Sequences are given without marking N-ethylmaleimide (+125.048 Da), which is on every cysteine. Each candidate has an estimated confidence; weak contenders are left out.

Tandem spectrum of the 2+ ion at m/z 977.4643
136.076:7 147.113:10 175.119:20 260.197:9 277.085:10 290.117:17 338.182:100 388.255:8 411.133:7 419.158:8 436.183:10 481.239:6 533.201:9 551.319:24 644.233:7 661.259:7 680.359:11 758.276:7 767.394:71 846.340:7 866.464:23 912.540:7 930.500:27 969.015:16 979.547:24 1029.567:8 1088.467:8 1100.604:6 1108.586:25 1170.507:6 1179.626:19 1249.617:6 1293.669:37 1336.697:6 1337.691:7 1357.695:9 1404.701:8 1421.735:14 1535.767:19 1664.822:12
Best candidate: AAM[+15.9949]ENQNAELVSEYQLK, confident, 99%
Molecular formula: C82H132N22O31S; Calculated monoisotopic mass: 1952.9150 Da; Matched intensity: 64%; Bond coverage: 14 of 16; Protein match: Epidermal growth factor receptor pathway substrate clone 15, isoform A (Eps-15, Q9W111); Residues: 604-620; Measured neutral mass: 1952.914 Da; Residues the ladder does not order: A1-M3
What each peak is: 767.394 y(6), 1293.669 y(11), 1108.586 y(9), 551.319 y(4), 979.547 y(8), 866.464 y(7), 1535.767 y(13), 1179.626 y(10), 290.117 b(3), 1421.735 y(12), 1664.822 y(14), 680.359 y(5), 277.085 internal-M[+15.9949]E, 147.113 y(1), 260.197 y(2), 533.201 b(5), 388.255 y(3), 1404.701 y(12)-NH3, 1088.467 b(10), 419.158 b(4), 846.340 b(8), 661.259 b(6), 758.276 b(7)-NH3, 136.076 immonium Y, 644.233 b(6)-NH3, 1170.507 b(11)-NH3

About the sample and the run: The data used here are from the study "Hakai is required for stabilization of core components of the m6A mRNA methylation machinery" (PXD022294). Organism of origin: Drosophila melanogaster. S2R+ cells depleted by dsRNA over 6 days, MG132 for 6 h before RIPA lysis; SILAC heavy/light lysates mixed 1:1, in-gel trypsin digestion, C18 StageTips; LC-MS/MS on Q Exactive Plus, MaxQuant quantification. Proteolysis: trypsin. Which instrument and fragmentation? Q Exactive Plus and HCD.